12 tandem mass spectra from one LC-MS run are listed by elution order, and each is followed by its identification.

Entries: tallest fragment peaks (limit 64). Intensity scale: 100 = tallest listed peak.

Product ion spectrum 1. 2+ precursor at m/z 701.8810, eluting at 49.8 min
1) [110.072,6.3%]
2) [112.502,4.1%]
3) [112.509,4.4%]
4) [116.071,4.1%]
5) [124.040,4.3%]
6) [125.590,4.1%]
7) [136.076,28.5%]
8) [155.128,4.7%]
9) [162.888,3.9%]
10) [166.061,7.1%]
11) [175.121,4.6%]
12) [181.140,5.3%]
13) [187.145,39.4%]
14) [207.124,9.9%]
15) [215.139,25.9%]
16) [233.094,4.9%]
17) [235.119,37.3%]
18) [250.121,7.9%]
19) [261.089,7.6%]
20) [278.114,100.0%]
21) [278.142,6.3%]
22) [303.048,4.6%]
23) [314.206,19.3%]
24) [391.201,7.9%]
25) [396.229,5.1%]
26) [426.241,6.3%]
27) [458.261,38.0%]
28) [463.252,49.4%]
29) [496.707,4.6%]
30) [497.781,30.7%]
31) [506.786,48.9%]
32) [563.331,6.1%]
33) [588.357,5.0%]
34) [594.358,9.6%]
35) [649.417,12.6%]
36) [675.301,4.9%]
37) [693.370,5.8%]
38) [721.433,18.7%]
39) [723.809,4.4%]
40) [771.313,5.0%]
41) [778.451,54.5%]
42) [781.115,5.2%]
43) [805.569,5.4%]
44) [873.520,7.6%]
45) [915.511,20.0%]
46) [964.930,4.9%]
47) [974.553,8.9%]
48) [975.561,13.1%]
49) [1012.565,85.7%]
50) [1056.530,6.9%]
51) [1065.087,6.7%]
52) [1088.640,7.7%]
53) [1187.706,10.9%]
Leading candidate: YNIPHGPVVGSTR[+6.0201]
Probability correct: 0.99
Mods: a heavy SILAC label on R13
Monoisotopic mass: 1401.7460 Da
Backbone bonds with an ion: 7 of 12
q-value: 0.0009
Explained peaks: 110.072: immonium H | 136.076: immonium Y | 181.140: y1 | 207.124: internal-PH-CO | 235.119: internal-PH | 250.121: a2 | 261.089: b2-NH3 | 278.114: b2 | 391.201: b3 | 426.241: y4 | 458.261: y9 2+ | 497.781: y10-H2O 2+ | 506.786: y10 2+ | 563.331: y11 2+ | 693.370: precursor-NH3 2+ | 721.433: y7 | 778.451: y8 | 915.511: y9 | 1012.565: y10

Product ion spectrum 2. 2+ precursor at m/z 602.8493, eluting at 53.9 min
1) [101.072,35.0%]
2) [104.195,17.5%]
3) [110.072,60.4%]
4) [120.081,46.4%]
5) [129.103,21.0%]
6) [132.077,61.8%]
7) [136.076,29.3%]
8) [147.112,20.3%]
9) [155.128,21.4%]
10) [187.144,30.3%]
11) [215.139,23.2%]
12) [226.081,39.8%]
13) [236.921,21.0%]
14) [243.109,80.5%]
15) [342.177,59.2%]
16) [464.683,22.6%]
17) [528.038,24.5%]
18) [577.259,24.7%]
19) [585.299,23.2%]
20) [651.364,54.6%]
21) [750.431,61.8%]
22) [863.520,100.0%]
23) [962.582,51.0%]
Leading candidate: NQVLVFVHSR[+6.0201]
Probability correct: 0.90
Mods: a heavy SILAC label on R10
Monoisotopic mass: 1203.6820 Da
Backbone bonds with an ion: 4 of 9
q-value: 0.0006
Explained peaks: 101.072: immonium Q | 110.072: immonium H | 120.081: immonium F | 226.081: b2-NH3 | 243.109: b2 | 342.177: b3 | 651.364: y5 | 750.431: y6 | 863.520: y7 | 962.582: y8

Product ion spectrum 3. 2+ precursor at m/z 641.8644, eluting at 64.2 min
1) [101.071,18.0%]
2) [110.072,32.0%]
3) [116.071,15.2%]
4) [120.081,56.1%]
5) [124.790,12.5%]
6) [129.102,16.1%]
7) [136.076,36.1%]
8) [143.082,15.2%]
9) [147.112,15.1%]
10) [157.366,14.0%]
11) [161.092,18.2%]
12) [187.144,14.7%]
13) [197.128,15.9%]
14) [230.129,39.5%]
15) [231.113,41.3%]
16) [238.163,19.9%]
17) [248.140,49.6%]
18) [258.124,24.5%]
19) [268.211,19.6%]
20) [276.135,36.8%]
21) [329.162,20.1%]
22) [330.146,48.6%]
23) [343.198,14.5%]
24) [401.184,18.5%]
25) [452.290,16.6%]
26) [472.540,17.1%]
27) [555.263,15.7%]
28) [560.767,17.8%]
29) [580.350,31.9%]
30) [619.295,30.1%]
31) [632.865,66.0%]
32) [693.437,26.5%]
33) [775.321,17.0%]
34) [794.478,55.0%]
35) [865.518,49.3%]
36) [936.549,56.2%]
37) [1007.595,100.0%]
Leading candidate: QFAAATIQTIGR[+6.0201]
Probability correct: 0.99
Mods: a heavy SILAC label on R12
Monoisotopic mass: 1281.7137 Da
Backbone bonds with an ion: 8 of 11
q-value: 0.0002
Explained peaks: 101.071: a1 | 120.081: immonium F | 143.082: internal-AA | 238.163: y2 | 248.140: a2 | 258.124: b2-H2O | 276.135: b2 | 329.162: b3-H2O | 330.146: b3-NH3 | 343.198: internal-TIQ | 401.184: b4-NH3 | 452.290: y4 | 580.350: y5 | 632.865: precursor-H2O 2+ | 693.437: y6 | 794.478: y7 | 865.518: y8 | 936.549: y9 | 1007.595: y10

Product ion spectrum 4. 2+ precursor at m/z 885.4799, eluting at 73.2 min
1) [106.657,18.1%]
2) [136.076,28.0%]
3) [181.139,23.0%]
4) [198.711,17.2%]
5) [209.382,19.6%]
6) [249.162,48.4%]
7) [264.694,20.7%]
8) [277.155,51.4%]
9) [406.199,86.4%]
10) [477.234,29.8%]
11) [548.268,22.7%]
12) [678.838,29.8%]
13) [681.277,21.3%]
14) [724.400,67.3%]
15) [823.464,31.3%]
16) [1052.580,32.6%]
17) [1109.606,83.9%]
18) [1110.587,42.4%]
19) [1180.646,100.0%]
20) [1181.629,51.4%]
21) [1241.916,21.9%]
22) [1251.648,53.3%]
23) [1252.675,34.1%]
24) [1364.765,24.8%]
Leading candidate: IYELAAGGTAVGTGLNTR[+6.0201]
Probability correct: 0.90
Mods: a heavy SILAC label on R18
Monoisotopic mass: 1768.9415 Da
Backbone bonds with an ion: 8 of 17
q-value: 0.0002
Explained peaks: 136.076: immonium Y | 181.139: y1 | 249.162: a2 | 277.155: b2 | 406.199: b3 | 477.234: internal-YELA | 724.400: y7 | 823.464: y8 | 1052.580: y11 | 1109.606: y12 | 1180.646: y13 | 1364.765: y15

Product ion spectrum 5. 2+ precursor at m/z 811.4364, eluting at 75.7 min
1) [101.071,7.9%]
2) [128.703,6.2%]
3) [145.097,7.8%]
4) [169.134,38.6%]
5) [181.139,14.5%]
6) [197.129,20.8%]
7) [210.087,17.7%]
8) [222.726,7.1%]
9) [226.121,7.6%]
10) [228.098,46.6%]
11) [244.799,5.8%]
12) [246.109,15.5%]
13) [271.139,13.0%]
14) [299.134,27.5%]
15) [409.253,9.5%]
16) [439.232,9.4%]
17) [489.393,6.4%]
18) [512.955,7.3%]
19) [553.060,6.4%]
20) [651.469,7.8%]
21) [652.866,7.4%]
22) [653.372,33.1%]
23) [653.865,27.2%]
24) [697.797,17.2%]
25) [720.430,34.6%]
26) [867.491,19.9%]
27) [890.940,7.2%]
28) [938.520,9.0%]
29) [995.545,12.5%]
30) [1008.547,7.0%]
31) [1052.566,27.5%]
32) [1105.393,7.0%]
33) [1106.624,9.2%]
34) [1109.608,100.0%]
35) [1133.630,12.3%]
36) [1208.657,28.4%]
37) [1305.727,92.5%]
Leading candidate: GSTAPVGGGAFPTIVER[+6.0201]
Probability correct: 0.99
Mods: a heavy SILAC label on R17
Monoisotopic mass: 1620.8567 Da
Backbone bonds with an ion: 10 of 16
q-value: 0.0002
Explained peaks: 169.134: internal-PV-CO | 181.139: y1 | 197.129: internal-PV | 228.098: b3-H2O | 246.109: b3 | 271.139: internal-VGGG | 299.134: b4-H2O | 409.253: y3 | 439.232: internal-PVGGGA | 653.372: y13 2+ | 720.430: y6 | 867.491: y7 | 995.545: y9 | 1052.566: y10 | 1109.608: y11 | 1208.657: y12 | 1305.727: y13

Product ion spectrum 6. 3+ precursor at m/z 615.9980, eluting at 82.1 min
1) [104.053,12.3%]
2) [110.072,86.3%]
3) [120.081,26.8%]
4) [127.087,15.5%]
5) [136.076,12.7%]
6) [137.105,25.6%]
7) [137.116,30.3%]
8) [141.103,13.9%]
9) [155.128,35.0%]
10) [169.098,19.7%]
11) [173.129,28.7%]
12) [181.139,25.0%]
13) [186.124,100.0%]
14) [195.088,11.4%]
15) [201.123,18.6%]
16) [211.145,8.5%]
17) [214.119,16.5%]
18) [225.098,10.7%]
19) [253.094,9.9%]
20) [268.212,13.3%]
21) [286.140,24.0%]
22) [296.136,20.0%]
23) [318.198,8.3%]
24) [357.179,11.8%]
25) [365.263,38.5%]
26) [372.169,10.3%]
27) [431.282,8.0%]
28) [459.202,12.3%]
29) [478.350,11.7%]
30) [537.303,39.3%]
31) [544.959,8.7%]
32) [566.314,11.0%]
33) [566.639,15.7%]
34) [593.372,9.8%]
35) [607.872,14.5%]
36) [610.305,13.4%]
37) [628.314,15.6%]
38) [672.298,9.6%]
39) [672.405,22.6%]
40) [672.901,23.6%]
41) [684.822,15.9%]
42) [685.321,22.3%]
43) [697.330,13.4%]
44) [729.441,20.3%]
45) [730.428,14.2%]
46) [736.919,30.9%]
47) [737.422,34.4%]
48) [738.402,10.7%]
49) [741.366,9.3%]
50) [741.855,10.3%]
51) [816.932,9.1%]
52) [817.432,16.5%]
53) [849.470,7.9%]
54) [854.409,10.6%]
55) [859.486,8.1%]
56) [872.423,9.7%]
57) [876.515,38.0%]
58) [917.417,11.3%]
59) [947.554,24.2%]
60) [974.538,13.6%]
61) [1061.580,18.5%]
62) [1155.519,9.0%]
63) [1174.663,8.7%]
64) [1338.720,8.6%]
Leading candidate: NVTGHYISPFHDIPLK[+8.0142]
Probability correct: 0.99
Mods: a heavy SILAC label on K16
Monoisotopic mass: 1844.9665 Da
Backbone bonds with an ion: 10 of 15
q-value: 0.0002
Explained peaks: 110.072: immonium H | 120.081: immonium F | 136.076: immonium Y | 137.116: y1-H2O | 155.128: y1 | 186.124: a2 | 214.119: b2 | 268.212: y2 | 296.136: internal-TGH | 365.263: y3 | 478.350: y4 | 544.959: y14 3+ | 593.372: y5 | 672.298: b6 | 684.822: b12 2+ | 685.321: b12 2+ M+1 | 730.428: y6 | 741.366: b13 2+ | 816.932: y14 2+ | 817.432: y14 2+ M+1 | 854.409: b8-H2O | 859.486: y7-H2O | 872.423: b8 | 974.538: y8 | 1061.580: y9 | 1174.663: y10

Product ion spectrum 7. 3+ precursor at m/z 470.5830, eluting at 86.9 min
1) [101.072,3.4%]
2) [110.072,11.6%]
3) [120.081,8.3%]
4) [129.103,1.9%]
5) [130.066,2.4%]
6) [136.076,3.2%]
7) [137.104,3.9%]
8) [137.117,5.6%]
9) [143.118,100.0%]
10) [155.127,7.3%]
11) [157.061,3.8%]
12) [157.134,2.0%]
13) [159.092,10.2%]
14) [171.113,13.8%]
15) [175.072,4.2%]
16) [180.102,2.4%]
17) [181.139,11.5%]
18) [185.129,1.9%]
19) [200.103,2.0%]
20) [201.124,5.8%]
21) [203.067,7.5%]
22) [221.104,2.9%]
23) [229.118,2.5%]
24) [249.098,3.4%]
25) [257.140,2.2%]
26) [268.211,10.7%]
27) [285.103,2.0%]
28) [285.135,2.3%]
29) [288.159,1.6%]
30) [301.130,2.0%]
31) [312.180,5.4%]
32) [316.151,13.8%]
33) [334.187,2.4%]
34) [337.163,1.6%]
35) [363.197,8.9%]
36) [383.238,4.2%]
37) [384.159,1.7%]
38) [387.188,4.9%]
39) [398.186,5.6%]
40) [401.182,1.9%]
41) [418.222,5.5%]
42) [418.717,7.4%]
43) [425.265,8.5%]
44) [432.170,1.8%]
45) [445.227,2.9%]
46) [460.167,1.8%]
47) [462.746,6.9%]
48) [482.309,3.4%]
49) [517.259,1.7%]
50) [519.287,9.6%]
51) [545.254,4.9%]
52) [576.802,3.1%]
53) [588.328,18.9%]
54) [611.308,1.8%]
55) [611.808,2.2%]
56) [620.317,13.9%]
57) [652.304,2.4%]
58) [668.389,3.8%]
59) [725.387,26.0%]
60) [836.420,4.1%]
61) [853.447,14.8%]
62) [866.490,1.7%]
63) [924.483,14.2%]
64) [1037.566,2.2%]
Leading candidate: GISDLAQHYLMR[+6.0201]
Probability correct: 0.99
Mods: a heavy SILAC label on R12
Monoisotopic mass: 1408.7228 Da
Backbone bonds with an ion: 10 of 11
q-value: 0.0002
Explained peaks: 101.072: immonium Q | 110.072: immonium H | 136.076: immonium Y | 143.118: a2 | 157.134: internal-LA-CO | 171.113: b2 | 175.072: internal-SD-CO | 181.139: y1 | 185.129: internal-LA | 200.103: internal-AQ | 201.124: internal-IS | 203.067: internal-SD | 229.118: internal-DL | 301.130: internal-HY | 312.180: y2 | 316.151: internal-ISD | 337.163: internal-AQH | 363.197: y5 2+ | 387.188: internal-SDLA | 418.717: y6-NH3 2+ | 425.265: y3 | 462.746: y7 2+ | 519.287: y8 2+ | 545.254: internal-HYLM | 576.802: y9 2+ | 588.328: y4 | 611.308: y10-H2O 2+ | 611.808: y10-NH3 2+ | 620.317: y10 2+ | 725.387: y5 | 836.420: y6-NH3 | 853.447: y6 | 924.483: y7 | 1037.566: y8

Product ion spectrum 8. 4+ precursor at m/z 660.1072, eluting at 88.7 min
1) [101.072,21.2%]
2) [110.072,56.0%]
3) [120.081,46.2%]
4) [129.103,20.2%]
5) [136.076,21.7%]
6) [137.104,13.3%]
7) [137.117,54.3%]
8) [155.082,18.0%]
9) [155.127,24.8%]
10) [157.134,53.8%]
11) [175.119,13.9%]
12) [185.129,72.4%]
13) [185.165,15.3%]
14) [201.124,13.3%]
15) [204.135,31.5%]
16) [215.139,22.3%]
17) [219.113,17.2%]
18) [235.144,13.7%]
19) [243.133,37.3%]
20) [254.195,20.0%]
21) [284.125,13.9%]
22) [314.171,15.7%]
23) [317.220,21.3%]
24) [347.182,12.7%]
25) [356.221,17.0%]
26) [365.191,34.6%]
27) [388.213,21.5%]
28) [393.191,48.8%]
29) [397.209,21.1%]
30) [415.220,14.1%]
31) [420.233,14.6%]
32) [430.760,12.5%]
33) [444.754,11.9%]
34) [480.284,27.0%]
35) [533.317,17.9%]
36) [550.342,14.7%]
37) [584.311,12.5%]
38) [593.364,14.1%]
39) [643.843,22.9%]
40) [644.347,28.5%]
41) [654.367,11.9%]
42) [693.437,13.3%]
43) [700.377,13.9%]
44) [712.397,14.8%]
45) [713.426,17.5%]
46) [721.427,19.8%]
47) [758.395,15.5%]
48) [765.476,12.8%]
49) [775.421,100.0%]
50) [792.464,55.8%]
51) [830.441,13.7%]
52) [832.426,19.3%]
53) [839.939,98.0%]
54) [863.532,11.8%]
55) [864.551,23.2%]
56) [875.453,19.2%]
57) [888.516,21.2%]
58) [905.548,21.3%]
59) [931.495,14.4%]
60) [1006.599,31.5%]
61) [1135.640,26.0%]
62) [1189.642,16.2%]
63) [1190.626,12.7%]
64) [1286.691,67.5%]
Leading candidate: K[+8.0142]PADLQNLAPGTHPPFITFNSEVK[+8.0142]
Probability correct: 0.90
Mods: a heavy SILAC label on K1 and a heavy SILAC label on K24
Monoisotopic mass: 2636.3933 Da
Backbone bonds with an ion: 11 of 23
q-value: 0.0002
Explained peaks: 101.072: immonium Q | 110.072: immonium H | 120.081: immonium F | 137.117: y1-H2O | 155.127: y1 | 254.195: y2 | 284.125: internal-PAD | 388.213: b7 2+ | 393.191: internal-PGTH | 397.209: internal-PADL | 420.233: b4 | 444.754: b8 2+ | 533.317: b5 | 584.311: y5 | 643.843: y11 2+ | 644.347: b6-NH3 | 758.395: b7-NH3 | 775.421: b7 | 832.426: y7 | 839.939: y15 2+ | 875.453: y16 2+ | 888.516: b8 | 1189.642: y10 | 1286.691: y11

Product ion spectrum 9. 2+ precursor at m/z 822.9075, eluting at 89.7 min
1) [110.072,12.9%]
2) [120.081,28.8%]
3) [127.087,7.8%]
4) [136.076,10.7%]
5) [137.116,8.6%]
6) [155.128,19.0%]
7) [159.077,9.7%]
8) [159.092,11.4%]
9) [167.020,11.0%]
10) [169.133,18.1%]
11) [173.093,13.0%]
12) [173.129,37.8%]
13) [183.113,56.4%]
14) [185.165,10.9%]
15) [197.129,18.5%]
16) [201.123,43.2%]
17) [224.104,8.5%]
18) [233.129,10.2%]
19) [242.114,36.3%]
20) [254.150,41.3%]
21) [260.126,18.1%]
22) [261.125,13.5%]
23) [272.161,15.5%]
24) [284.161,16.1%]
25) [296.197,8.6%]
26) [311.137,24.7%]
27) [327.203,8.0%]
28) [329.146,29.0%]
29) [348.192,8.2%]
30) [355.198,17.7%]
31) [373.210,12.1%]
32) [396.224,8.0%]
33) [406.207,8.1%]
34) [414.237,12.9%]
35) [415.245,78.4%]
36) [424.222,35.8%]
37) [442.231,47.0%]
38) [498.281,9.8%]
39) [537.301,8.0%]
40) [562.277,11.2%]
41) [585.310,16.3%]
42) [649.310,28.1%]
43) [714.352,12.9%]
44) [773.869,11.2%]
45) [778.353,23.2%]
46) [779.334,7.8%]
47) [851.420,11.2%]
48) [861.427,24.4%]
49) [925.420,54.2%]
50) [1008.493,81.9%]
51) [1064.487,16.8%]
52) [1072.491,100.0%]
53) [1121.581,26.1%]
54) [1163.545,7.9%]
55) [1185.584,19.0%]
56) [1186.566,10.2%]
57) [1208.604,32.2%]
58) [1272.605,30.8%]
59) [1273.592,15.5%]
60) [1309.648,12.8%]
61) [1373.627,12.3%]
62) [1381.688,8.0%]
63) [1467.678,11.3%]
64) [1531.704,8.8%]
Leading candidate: ISATSIFFESM[+15.9949]PYK[+8.0142]
Probability correct: 0.99
Mods: oxidation on M11 and a heavy SILAC label on K14
Monoisotopic mass: 1643.7996 Da
Backbone bonds with an ion: 12 of 13
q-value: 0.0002
Explained peaks: 120.081: immonium F | 136.076: immonium Y | 137.116: y1-H2O | 155.128: y1 | 159.077: internal-SA | 173.093: internal-AT | 173.129: a2 | 183.113: b2-H2O | 201.123: b2 | 233.129: internal-PY-CO | 242.114: internal-SAT-H2O | 254.150: b3-H2O | 260.126: internal-SAT | 261.125: internal-PY | 272.161: b3 | 348.192: internal-SIF | 355.198: b4-H2O | 373.210: b4 | 415.245: y3 | 442.231: b5-H2O | 498.281: y4-CH4SO | 562.277: y4 | 585.310: y5-CH4SO | 649.310: y5 | 714.352: y6-CH4SO | 778.353: y6 | 861.427: y7-CH4SO | 925.420: y7 | 1008.493: y8-CH4SO | 1072.491: y8 | 1121.581: y9-CH4SO | 1185.584: y9 | 1208.604: y10-CH4SO | 1272.605: y10 | 1309.648: y11-CH4SO | 1531.704: y13

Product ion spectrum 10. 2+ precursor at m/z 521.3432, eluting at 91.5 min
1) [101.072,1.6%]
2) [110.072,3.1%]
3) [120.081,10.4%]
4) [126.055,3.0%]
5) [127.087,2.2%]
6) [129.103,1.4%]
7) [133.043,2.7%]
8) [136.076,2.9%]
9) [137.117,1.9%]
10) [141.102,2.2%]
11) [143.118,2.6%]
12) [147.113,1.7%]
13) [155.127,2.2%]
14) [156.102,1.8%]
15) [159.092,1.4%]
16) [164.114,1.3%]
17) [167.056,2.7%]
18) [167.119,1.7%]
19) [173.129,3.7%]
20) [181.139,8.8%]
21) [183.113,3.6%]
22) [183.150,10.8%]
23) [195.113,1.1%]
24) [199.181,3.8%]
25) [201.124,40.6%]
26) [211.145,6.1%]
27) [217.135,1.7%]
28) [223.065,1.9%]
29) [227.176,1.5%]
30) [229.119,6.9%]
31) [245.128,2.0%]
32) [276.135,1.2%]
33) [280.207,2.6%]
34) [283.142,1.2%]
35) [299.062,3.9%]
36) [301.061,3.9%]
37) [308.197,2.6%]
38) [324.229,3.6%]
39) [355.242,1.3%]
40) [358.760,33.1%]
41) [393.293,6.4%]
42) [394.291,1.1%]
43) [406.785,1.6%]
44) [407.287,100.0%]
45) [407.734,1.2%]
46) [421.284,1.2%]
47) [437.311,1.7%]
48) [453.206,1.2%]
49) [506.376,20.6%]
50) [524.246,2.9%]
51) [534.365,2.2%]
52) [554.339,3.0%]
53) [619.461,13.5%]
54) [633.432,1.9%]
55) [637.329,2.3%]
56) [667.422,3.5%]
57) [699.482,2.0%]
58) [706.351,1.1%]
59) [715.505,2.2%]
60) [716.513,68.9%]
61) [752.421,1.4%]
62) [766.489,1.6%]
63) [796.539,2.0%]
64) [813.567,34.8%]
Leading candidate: DLPPILLVR[+6.0201]
Probability correct: 0.99
Mods: a heavy SILAC label on R9
Monoisotopic mass: 1040.6689 Da
Backbone bonds with an ion: 7 of 8
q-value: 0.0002
Explained peaks: 164.114: y1-NH3 | 167.119: internal-PP-CO | 181.139: y1 | 183.150: internal-LP-CO | 195.113: internal-PP | 199.181: internal-IL-CO | 201.124: a2 | 211.145: internal-LP | 227.176: internal-IL | 229.119: b2 | 280.207: y2 | 308.197: internal-LPP | 324.229: internal-PIL | 358.760: y6 2+ | 393.293: y3 | 407.287: y7 2+ | 421.284: internal-LPPI | 437.311: internal-PILL | 506.376: y4 | 534.365: internal-PPILL | 619.461: y5 | 633.432: internal-PPILLV | 699.482: y6-NH3 | 716.513: y6 | 796.539: y7-NH3 | 813.567: y7

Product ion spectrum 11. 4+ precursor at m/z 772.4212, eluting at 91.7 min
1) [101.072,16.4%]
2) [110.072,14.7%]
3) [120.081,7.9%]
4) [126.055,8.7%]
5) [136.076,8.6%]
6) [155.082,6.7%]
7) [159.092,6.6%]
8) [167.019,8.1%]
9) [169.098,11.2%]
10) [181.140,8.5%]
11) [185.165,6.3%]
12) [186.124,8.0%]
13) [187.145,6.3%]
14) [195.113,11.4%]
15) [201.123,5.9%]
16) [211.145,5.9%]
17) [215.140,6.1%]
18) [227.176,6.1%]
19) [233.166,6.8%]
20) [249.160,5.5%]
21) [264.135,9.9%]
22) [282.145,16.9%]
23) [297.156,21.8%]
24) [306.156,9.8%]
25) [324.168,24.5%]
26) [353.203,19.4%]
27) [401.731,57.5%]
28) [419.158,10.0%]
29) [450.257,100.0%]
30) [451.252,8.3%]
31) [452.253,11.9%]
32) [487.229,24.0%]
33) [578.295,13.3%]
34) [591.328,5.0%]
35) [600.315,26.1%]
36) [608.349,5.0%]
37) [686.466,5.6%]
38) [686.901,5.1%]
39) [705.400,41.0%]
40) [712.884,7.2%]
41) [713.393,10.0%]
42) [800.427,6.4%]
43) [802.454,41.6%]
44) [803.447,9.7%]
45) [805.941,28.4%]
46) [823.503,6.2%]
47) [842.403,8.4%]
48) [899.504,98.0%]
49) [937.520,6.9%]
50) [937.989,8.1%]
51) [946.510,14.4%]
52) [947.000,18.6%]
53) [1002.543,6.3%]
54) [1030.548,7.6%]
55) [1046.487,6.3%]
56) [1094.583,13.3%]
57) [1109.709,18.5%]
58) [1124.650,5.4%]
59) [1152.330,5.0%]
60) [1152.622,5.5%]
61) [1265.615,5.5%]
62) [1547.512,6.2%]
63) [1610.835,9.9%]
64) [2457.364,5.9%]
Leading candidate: VSHYIINSSGPR[+6.0201]PPVPPSPAQPPPGVSPSR[+6.0201]
Probability correct: 0.90
Mods: a heavy SILAC label on R12 and a heavy SILAC label on R30
Monoisotopic mass: 3085.6500 Da
Backbone bonds with an ion: 14 of 29
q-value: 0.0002
Explained peaks: 101.072: immonium Q | 110.072: immonium H | 136.076: immonium Y | 155.082: internal-GP | 169.098: b2-H2O | 181.140: y1 | 195.113: internal-PP | 227.176: internal-II | 264.135: internal-PPS-H2O | 282.145: internal-PPS | 297.156: internal-PAQ | 306.156: b3-H2O | 324.168: b3 | 353.203: y7 2+ | 401.731: y8 2+ | 450.257: y9 2+ | 452.253: y4 | 487.229: b4 | 578.295: b11 2+ | 591.328: y6-NH3 | 600.315: b5 | 608.349: y6 | 705.400: y7 | 713.393: b6 | 802.454: y8 | 805.941: b15 2+ | 899.504: y9 | 937.989: b18-NH3 2+ | 946.510: b18 2+ | 1030.548: b20 2+ | 1094.583: b21 2+

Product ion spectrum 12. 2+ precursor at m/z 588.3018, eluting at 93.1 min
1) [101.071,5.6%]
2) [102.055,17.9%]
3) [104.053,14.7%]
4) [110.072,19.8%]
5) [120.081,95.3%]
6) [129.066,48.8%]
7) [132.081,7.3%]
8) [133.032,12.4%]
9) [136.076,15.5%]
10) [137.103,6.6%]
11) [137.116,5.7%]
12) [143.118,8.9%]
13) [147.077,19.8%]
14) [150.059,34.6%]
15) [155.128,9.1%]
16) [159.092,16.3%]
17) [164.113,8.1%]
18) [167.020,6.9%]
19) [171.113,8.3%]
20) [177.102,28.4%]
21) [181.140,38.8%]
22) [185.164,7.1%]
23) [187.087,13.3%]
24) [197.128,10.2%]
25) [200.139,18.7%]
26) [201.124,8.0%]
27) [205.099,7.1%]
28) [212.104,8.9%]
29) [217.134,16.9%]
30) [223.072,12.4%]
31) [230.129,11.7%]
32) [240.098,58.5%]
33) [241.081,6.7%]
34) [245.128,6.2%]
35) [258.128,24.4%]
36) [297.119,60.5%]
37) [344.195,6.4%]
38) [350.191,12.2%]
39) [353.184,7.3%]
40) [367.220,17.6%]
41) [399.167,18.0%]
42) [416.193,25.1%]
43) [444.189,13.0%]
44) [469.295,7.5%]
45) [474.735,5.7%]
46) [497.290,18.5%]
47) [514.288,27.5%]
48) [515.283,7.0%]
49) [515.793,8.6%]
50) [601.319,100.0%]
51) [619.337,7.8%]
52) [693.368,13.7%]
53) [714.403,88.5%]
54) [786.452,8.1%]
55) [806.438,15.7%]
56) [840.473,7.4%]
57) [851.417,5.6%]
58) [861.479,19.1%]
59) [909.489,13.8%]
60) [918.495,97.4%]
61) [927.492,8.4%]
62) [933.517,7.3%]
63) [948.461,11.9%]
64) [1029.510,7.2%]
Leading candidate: EQGFLSFWR[+6.0201]
Probability correct: 0.99
Mods: a heavy SILAC label on R9
Monoisotopic mass: 1174.5867 Da
Backbone bonds with an ion: 7 of 8
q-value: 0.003
Explained peaks: 101.071: immonium Q | 102.055: a1 | 120.081: immonium F | 159.092: immonium W | 164.113: y1-NH3 | 177.102: internal-GF-CO | 181.140: y1 | 201.124: internal-LS | 205.099: internal-GF | 240.098: b2-H2O | 241.081: b2-NH3 | 297.119: b3-H2O | 350.191: y2-NH3 | 367.220: y2 | 444.189: b4-H2O | 514.288: y3 | 601.319: y4 | 714.403: y5 | 861.479: y6 | 918.495: y7

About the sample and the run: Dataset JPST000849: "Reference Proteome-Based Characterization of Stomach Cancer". The sample was prepared from Homo sapiens. Experimental condition: strain: SNU-1; material: cells; health: stomach cancer; fraction: fraction 7. Protease used: trypsin. How were the spectra acquired? On Q Exactive, using HCD.